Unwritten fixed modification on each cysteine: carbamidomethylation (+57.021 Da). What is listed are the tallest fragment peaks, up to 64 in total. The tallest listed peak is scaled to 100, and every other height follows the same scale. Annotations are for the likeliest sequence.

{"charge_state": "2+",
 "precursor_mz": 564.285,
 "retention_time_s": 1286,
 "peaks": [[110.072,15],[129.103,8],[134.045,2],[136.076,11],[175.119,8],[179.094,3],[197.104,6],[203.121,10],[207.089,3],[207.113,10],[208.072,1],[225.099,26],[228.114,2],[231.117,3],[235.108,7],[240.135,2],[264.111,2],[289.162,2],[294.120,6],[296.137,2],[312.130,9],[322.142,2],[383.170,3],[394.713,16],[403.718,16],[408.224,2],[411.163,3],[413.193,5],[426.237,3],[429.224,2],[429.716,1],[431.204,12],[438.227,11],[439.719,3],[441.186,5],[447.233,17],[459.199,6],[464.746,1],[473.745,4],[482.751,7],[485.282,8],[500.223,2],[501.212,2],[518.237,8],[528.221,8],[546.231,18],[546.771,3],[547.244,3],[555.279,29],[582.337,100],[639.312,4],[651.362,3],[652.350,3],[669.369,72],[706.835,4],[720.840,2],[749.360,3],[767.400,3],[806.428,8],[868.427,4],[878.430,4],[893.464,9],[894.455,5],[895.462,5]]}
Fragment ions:
- y(1) +R, 175.119
- y(2) +N, 289.162
- y(4) +PV, 485.282
- y(5) +P, 582.337
- y(6) +S, 669.369
- y(7) +H, 806.428
- y(7)++, 403.718
- y(8) +S, 893.464
- y(8)++, 447.233
- y(9)++ +A, 482.751
- b(2) +YA, 235.108
- b(3) +S, 322.142
- b(4) +H, 459.199
- b(5) +S, 546.231
- y(6)-H2O, 651.362
- y(7)-H2O++, 394.713
- y(8)-H2O++, 438.227
- y(9)-H2O++, 473.745
- b(4)-H2O, 441.186
- b(5)-H2O, 528.221
- a(2), 207.113
- a(4), 431.204
- a(5), 518.237
- precursor-H2O++, 555.279
- int SH-CO, 197.104
- int SH-H2O, 207.089
- int SH, 225.099
- int SHS-H2O, 294.120
- int ASH, 296.137
- int SHS, 312.130
- int ASHS, 383.170
- int PPVN, 408.224
- immonium H, 110.072
- immonium Y, 136.076
Plausible peptides:
* YASHSPPVNR | 0.99
Modifications: none
Formula: C49H74N16O15
Calculated mass: 1126.5520 Da
Backbone bonds with an ion: 8 of 9
Measured neutral mass: 1126.555 Da
Order not shown by the fragments: P7-V8

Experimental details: Origin (species): Homo sapiens. Fragmented using HCD.